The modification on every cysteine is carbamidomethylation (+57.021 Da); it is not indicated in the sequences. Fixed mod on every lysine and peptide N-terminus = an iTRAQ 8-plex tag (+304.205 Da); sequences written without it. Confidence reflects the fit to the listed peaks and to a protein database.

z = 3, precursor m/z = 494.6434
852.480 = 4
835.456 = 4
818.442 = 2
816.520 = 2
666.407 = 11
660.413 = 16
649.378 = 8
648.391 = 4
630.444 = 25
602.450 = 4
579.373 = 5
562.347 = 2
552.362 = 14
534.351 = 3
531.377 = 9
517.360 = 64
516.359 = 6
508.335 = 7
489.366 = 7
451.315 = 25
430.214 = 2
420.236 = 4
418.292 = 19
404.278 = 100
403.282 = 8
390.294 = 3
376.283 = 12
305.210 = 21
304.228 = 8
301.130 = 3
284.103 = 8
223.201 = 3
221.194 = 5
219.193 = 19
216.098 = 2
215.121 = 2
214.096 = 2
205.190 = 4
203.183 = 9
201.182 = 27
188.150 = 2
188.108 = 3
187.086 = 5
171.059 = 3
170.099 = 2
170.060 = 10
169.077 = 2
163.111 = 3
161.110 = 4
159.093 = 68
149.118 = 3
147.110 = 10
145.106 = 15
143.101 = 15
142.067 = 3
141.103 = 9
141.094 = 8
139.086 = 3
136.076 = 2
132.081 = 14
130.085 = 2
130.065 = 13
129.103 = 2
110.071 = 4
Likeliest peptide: VIIWNTK - confident
Protein match: Myoferlin (Myof, Q69ZN7)
Position in protein: 1779-1785
Species: Mus musculus
Neutral mass: 1480.908 Da
Residues whose order the peaks leave open: none
Labelled peaks: 159.093 imm. W, 216.098 int NT, 305.210 tag ion, 376.283 a1, 404.278 b1, 451.315 y1, 489.366 a2, 517.360 b2, 534.351 y2-18, 552.362 y2, 602.450 a3, 630.444 b3, 648.391 y3-18, 649.378 y3-17, 666.407 y3, 816.520 b4, 835.456 y4-17, 852.480 y4

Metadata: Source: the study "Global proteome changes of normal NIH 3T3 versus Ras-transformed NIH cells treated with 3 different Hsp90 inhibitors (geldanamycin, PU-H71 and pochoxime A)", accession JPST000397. Material from Mus musculus was analysed. Sample details: material: cultured fibroblast cells; time: 24 h treatment; medium: DMEM with 10% fetal bovine serum; mixed in run: normal NIH-3T3 and Ras-transformed NIH-3T3 cells treated with vehicle (DMSO), geldanamycin, PU-H71 or pochoxime A. Enzyme: trypsin. Tandem mass spectra were obtained on TripleTOF 5600.